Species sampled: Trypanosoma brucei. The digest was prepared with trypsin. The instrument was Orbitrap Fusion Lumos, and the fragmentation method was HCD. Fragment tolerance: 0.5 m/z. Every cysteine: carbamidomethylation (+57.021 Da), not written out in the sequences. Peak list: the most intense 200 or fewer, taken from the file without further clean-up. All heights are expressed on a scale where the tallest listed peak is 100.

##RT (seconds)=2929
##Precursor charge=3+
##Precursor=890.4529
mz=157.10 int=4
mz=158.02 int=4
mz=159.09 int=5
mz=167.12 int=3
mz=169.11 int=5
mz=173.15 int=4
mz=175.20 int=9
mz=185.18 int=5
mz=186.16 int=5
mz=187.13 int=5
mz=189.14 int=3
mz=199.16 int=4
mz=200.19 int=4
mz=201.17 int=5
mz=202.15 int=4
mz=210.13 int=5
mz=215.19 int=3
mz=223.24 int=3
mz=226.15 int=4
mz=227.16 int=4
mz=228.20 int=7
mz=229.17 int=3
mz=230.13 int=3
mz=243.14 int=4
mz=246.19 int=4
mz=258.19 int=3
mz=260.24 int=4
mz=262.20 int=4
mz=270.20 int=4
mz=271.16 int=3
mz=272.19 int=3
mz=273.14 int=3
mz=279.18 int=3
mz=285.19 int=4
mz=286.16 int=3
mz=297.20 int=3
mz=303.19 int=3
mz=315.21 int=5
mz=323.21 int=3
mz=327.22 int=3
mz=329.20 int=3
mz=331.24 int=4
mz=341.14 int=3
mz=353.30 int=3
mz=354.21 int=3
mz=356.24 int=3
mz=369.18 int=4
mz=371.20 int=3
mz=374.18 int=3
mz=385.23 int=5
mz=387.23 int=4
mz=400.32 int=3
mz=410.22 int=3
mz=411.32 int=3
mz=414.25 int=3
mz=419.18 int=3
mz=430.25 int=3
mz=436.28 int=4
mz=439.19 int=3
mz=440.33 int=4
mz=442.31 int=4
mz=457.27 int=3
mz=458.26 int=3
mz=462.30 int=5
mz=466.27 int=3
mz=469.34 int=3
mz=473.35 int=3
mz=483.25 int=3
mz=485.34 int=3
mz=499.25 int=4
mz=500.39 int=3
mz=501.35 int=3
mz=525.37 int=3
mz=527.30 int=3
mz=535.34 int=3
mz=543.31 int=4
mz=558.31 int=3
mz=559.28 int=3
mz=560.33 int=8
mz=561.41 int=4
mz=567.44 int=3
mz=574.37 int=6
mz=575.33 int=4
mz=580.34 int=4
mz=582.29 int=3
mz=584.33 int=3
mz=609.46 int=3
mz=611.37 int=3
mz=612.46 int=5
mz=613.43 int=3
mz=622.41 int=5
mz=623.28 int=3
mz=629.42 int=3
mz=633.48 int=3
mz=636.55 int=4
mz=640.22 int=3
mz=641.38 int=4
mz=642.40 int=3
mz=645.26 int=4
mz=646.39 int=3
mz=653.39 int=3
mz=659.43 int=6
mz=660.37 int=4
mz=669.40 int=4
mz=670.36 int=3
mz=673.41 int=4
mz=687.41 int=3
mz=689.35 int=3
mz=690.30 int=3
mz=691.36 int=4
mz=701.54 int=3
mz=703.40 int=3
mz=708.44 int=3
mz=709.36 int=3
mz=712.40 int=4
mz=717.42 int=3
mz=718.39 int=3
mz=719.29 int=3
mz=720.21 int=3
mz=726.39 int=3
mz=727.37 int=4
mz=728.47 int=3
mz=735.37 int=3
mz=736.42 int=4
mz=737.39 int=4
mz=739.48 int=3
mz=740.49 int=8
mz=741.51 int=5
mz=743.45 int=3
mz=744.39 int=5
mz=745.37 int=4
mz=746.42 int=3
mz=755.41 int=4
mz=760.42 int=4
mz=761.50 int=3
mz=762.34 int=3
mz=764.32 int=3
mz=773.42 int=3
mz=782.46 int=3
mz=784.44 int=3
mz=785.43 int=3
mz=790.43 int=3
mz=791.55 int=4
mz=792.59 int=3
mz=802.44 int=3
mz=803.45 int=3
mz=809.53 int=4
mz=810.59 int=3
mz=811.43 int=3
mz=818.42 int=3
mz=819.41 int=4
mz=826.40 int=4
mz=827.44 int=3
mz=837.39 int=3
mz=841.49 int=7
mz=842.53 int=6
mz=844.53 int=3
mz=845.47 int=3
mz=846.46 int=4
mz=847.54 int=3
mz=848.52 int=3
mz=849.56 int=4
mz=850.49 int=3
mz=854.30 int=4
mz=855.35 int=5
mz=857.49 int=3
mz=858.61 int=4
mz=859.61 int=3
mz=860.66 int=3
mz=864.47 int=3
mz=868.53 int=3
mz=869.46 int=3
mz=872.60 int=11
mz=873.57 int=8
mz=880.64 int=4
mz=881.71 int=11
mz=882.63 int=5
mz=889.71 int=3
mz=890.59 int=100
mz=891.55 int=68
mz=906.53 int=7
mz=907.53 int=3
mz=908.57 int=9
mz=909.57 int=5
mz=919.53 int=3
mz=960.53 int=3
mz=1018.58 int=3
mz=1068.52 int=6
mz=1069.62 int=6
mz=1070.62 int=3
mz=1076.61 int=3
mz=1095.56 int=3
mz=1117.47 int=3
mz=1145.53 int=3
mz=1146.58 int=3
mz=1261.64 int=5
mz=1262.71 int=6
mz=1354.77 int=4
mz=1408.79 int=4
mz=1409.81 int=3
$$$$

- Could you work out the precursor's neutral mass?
  Computed: 2668.337 Da. Method: (m/z − 1.00728) × 3.

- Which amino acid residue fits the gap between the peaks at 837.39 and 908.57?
  With a residue mass of 71.04, alanine (A) matches the gap of 71.18.

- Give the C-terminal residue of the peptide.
  Arginine (R).

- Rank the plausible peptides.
  RQDVLQPAPQQFGEDSLDQTIQR
Certainty: confident

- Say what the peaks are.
  y1+ at 175.20, y2+ at 303.19, y5+ at 645.26, y6+ at 760.42, y8+ at 960.53, y15++ at 881.71, b3+ at 400.32, b4+ at 499.25, b5+ at 612.46, b6+ at 740.49, b7+ at 837.39, b8+ at 908.57, b10++ at 567.44, y6-NH3+ at 743.45, b6+ iso1 at 741.51, b8+ iso1 at 909.57

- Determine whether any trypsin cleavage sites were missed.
  1, C-terminal to R1.